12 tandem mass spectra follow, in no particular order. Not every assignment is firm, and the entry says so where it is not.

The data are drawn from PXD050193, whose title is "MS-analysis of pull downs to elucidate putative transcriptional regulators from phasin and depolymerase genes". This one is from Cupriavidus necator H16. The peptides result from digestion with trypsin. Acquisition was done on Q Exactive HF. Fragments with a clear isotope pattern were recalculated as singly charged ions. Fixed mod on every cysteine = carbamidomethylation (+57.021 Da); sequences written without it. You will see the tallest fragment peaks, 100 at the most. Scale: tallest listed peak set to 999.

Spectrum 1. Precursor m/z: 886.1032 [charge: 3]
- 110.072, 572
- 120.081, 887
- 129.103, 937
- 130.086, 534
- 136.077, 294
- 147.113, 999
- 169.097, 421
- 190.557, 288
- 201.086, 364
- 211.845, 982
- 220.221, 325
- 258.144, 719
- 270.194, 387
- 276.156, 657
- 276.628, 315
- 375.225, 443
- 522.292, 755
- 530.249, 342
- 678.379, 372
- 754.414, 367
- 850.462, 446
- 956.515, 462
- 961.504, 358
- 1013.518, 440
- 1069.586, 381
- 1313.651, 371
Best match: IREQNLTTLEDAM[Oxidation]M[Oxidation]QATGVFVEK [very high]
PTMs: oxidation on M13 and oxidation on M14 | Chemical formula: C112H186N30O40S2 | Bond coverage: 11 of 22 | Measured neutral mass: 2655.288 Da | Residues the ladder does not order: I1-R2, E3-L6, E10-D11, A12-Q15, A16-T17, G18-V19
What each peak is:
- y1 +K, 147.113
- y2 +E, 276.156
- y3 +V, 375.225
- y4 +F, 522.292
- y6 +GV, 678.379
- y8 +AT, 850.462
- b2 +IR, 270.194
- b6, 754.414
- b8 +TT, 956.515
- b9 +L, 1069.586
- b11 +ED, 1313.651
- y1-18, 129.103
- y1-17, 130.086
- y2-18, 258.144
- y9-17, 961.504
- F immonium, 120.081

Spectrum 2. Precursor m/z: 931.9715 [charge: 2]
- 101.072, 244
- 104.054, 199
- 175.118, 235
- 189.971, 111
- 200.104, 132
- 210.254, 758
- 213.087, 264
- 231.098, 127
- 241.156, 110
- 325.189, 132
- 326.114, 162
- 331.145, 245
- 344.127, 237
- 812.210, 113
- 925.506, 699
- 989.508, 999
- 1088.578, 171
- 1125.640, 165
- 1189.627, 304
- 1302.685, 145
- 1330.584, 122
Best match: ETMAQLTVPEGM[Oxidation]SIIAR [high]
PTMs: oxidation on M12 | Chemical formula: C78H135N21O27S2 | Bond coverage: 5 of 16 | Measured neutral mass: 1861.928 Da | Residues the ladder does not order: E1-T2, M3-L6, P9-A16
What each peak is:
- y1 +R, 175.118
- y9, 989.508
- y10 +V, 1088.578
- y11 +T, 1189.627
- b2 +ET, 231.098
- y9-64, 925.506
- b2-18, 213.087
- b3-18, 344.127
- internal AQ, 200.104
- internal MAQ, 331.145
- Q immonium, 101.072
- M immonium, 104.054

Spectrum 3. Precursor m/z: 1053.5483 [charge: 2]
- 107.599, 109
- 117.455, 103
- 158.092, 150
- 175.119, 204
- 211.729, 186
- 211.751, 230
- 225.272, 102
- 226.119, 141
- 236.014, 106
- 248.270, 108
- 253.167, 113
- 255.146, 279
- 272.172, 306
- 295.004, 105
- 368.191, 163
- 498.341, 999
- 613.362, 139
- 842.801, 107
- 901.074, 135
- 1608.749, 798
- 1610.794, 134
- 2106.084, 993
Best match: IRDLMTEYGLTAEDILPR [low]
Measured neutral mass: 2105.082 Da
What each peak is:
- y1 +R, 175.119
- y2 +P, 272.172
- y4 +IL, 498.341
- y5 +D, 613.362
- b14, 1608.749
- y1-17, 158.092
- y2-17, 255.146
- b2-17, 253.167
- b3-17, 368.191
- precursor, 2106.084

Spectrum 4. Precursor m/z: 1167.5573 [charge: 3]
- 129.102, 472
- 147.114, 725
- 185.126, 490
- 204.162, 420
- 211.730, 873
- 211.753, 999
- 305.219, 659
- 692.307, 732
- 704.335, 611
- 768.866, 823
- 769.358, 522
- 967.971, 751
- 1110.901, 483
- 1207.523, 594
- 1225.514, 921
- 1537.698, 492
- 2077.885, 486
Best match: LAEGDIHTRDDLAELAVDELVEM[Oxidation]TGVSEEEAK [low]
Measured neutral mass: 3499.650 Da
What each peak is:
- y1 +K, 147.114
- y6, 692.307
- y11, 1225.514
- b2 +LA, 185.126
- b13^2, 704.335
- b14^2 +E, 768.866
- b18^2, 967.971
- y1-18, 129.102
- y11-18, 1207.523

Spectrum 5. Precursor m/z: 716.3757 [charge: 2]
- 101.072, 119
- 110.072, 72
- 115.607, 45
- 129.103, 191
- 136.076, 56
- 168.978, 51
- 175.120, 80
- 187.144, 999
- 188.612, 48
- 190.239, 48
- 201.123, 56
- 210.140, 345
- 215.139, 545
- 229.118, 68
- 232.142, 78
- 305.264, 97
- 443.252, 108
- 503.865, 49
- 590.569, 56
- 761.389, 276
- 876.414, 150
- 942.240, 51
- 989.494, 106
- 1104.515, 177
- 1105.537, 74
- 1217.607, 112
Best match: TLIDLDGTENKGR [very high]
PTMs: none | Chemical formula: C59H102N18O23 | Bond coverage: 7 of 12 | Measured neutral mass: 1430.737 Da | Residues the ladder does not order: T1-L2, G7-K11
What each peak is:
- y1 +R, 175.120
- y2 +G, 232.142
- y7, 761.389
- y8 +D, 876.414
- y9 +L, 989.494
- y10 +D, 1104.515
- y11 +I, 1217.607
- b2 +TL, 215.139
- b4 +ID, 443.252
- a2, 187.144
- internal ID-28, 201.123
- internal ID, 229.118

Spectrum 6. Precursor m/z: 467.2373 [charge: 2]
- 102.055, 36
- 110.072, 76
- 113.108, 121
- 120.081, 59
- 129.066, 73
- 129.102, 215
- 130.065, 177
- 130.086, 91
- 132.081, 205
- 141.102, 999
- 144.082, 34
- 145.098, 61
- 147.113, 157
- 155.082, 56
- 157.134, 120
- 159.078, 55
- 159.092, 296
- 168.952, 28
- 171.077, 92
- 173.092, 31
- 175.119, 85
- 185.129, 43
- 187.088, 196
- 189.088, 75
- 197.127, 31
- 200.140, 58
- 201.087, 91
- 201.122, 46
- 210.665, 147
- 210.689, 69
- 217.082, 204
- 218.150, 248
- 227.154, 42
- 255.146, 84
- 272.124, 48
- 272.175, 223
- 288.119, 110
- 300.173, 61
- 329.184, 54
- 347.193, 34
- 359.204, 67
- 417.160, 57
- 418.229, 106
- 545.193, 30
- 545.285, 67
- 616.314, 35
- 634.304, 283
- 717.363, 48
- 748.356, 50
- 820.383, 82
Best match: LWSEAEAK [very high]
PTMs: none | Chemical formula: C42H64N10O14 | Bond coverage: 6 of 7 | Measured neutral mass: 932.460 Da | Residues the ladder does not order: S3-E4
What each peak is:
- y1 +K, 147.113
- y2 +A, 218.150
- y3 +E, 347.193
- y4 +A, 418.229
- y6 +SE, 634.304
- y7 +W, 820.383
- b2 +LW, 300.173
- y1-18, 129.102
- y1-17, 130.086
- y2-18, 200.140
- y2-17, 201.122
- y3-18, 329.184
- a2, 272.175
- a3, 359.204
- internal AEA, 272.124
- internal SEA, 288.119
- internal SEAE, 417.160
- E immonium, 102.055
- W immonium, 159.092

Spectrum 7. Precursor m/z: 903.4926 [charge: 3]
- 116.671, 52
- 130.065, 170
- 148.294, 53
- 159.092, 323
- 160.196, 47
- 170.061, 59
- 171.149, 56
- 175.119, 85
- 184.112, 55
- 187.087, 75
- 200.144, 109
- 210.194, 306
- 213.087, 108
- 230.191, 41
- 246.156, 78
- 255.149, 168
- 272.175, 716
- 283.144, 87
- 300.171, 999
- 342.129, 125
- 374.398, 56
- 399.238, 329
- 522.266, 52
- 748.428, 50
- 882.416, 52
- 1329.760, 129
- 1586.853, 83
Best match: WLVVPDELGLQEPDKQILLFEAR [high]
PTMs: none | Chemical formula: C126H198N30O36 | Bond coverage: 8 of 22 | Measured neutral mass: 2707.456 Da | Residues the ladder does not order: W1-L2, V4-L10, Q11-E12, P13-I17, F20-E21
What each peak is:
- y1 +R, 175.119
- y2 +A, 246.156
- y4 +FE, 522.266
- y6 +LL, 748.428
- y11, 1329.760
- y13 +QE, 1586.853
- b2 +WL, 300.171
- b3 +V, 399.238
- a2, 272.175
- internal PD, 213.087
- internal PDE, 342.129
- W immonium, 159.092

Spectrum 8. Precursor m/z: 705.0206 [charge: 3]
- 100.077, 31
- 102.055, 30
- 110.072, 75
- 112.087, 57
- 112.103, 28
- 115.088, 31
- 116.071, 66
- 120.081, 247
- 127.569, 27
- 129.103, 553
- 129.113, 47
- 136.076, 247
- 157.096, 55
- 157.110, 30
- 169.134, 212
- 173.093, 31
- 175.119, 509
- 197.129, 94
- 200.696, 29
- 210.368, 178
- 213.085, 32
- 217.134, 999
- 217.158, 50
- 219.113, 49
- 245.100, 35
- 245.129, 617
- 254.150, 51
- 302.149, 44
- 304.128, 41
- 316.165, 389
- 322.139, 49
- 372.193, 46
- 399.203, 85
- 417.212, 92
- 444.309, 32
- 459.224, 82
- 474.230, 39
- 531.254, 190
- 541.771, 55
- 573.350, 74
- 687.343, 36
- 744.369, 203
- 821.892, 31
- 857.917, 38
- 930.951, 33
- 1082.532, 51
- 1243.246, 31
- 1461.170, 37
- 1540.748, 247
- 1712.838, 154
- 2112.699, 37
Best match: GVPFATPVFDGAHEDEIRR [high]
PTMs: none | Chemical formula: C94H141N27O29 | Bond coverage: 8 of 18 | Measured neutral mass: 2112.040 Da | Residues the ladder does not order: G1-V2, A5-T6, P7-D10, G11-D15, I17-R18
What each peak is:
- y1 +R, 175.119
- y3 +IR, 444.309
- y4 +E, 573.350
- y9, 1082.532
- y9^2, 541.771
- y13, 1540.748
- y15 +AT, 1712.838
- b2 +GV, 157.096
- b3 +P, 254.150
- y1-18, 157.110
- a2, 129.103
- internal PFA, 316.165
- internal PFAT, 417.212
- internal PVFD, 459.224
- E immonium, 102.055
- H immonium, 110.072
- R-17 immonium, 112.087
- F immonium, 120.081
- R immonium, 129.113

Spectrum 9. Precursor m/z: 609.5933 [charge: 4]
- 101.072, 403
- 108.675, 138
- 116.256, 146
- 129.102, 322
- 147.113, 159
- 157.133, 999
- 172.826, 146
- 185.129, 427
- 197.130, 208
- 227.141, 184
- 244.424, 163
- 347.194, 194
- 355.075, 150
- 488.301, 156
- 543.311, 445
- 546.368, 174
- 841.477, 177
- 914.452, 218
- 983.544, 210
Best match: ALSAKDAQELLAIQAAAVQPVAEK [high]
PTMs: none | Chemical formula: C107H183N29O35 | Bond coverage: 7 of 23 | Measured neutral mass: 2434.344 Da | Residues the ladder does not order: A1-L2, S3-E9, L10-Q14, A17-Q19, P20-V21, A22-E23
What each peak is:
- y1 +K, 147.113
- y3 +AE, 347.194
- y5 +PV, 543.311
- y8 +AVQ, 841.477
- y10 +AA, 983.544
- b2 +AL, 185.129
- b9, 914.452
- y1-18, 129.102
- b5-18^2, 227.141
- a2, 157.133
- internal PV, 197.130
- Q immonium, 101.072

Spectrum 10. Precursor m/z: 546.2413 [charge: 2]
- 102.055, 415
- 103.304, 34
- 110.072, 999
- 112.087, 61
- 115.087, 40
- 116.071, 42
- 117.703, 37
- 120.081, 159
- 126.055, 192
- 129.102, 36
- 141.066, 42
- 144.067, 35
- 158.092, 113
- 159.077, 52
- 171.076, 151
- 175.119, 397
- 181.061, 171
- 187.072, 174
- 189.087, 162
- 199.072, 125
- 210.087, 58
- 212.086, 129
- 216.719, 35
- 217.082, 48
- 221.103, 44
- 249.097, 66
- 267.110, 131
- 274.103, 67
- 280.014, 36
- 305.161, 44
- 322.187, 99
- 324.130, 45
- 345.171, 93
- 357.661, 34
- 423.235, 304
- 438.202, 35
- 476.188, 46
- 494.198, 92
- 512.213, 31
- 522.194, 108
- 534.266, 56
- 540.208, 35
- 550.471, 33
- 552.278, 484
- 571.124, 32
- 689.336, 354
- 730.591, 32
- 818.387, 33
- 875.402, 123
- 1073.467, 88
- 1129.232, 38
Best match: ESGEHETFR [very high]
PTMs: none | Chemical formula: C45H66N14O18 | Bond coverage: 7 of 8 | Measured neutral mass: 1090.468 Da | Residues the ladder does not order: E1-S2
What each peak is:
- y1 +R, 175.119
- y2 +F, 322.187
- y3 +T, 423.235
- y4 +E, 552.278
- y5 +H, 689.336
- y5^2, 345.171
- y6 +E, 818.387
- y7 +G, 875.402
- y7^2, 438.202
- b2 +ES, 217.082
- b3 +G, 274.103
- b5 +EH, 540.208
- y1-17, 158.092
- y2-17, 305.161
- y4-18, 534.266
- b2-18, 199.072
- b5-18, 522.194
- a1, 102.055
- a2, 189.087
- a5, 512.213
- internal GE-28, 159.077
- internal GE, 187.072
- internal EH-18, 249.097
- internal EH, 267.110
- internal GEH, 324.130
- H immonium, 110.072
- R-17 immonium, 112.087
- F immonium, 120.081

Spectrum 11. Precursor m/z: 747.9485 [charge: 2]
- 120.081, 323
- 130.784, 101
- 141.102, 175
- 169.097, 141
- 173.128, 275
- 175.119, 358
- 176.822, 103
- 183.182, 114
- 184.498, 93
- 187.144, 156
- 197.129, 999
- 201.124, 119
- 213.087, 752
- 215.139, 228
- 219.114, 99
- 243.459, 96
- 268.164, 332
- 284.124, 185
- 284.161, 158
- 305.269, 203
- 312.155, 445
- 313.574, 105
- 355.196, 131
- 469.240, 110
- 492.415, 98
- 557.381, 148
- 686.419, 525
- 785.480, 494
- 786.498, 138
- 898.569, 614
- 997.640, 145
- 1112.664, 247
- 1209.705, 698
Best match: ITAPDVLVEGLIVR [very high]
PTMs: none | Chemical formula: C68H119N17O20 | Bond coverage: 9 of 13 | Measured neutral mass: 1493.882 Da | Residues the ladder does not order: I1-T2, G10-V13
What each peak is:
- y1 +R, 175.119
- y5, 557.381
- y6 +E, 686.419
- y7 +V, 785.480
- y8 +L, 898.569
- y9 +V, 997.640
- y10 +D, 1112.664
- y11 +P, 1209.705
- b2 +IT, 215.139
- b2-18, 197.129
- b3-18, 268.164
- a2, 187.144
- internal AP-28, 141.102
- internal AP, 169.097
- internal PD, 213.087
- internal APD, 284.124
- internal PDV, 312.155

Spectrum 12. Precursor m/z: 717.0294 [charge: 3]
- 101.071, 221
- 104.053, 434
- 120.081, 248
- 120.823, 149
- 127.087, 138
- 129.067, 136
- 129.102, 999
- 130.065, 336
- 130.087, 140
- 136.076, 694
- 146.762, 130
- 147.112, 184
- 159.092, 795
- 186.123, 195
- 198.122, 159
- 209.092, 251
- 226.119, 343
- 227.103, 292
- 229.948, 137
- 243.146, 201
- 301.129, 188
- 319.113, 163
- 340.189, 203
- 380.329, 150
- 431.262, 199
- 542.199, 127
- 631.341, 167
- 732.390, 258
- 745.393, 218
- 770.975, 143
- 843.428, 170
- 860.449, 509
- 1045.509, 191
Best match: NKPEIYWNMLQTAENVAK [high]
PTMs: none | Chemical formula: C96H149N25O29S | Bond coverage: 8 of 17 | Measured neutral mass: 2148.066 Da | Residues the ladder does not order: N1-K2, P3-Y6, W7-N8, M9-L10, A13-E14, N15-A17
What each peak is:
- y1 +K, 147.112
- y4 +NVA, 431.262
- y6 +AE, 631.341
- y7 +T, 732.390
- y8 +Q, 860.449
- b2 +NK, 243.146
- b6, 745.393
- b8 +WN, 1045.509
- y1-18, 129.102
- y1-17, 130.087
- y8-17, 843.428
- b2-17, 226.119
- internal PE-18, 209.092
- internal PE, 227.103
- internal WN, 301.129
- internal PEI, 340.189
- Q immonium, 101.071
- M immonium, 104.053
- Y immonium, 136.076
- W immonium, 159.092